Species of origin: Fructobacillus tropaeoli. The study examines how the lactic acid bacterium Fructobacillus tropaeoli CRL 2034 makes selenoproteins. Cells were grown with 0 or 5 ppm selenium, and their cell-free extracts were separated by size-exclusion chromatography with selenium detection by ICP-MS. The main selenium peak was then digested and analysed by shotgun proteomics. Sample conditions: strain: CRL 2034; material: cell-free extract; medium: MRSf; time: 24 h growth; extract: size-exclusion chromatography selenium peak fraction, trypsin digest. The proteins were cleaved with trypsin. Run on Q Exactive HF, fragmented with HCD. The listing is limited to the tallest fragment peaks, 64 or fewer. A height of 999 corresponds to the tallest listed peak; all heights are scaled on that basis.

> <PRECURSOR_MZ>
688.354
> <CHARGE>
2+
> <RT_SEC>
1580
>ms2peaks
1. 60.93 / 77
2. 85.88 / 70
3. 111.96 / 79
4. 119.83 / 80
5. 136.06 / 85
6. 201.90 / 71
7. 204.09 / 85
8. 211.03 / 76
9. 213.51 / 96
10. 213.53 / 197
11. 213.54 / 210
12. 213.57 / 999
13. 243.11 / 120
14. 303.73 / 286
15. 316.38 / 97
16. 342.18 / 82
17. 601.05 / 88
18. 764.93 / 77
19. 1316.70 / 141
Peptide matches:
1. NQVVVAM[Oxidation]GQTGAGK	60%
What each peak is:
b2	243.11
b3	342.18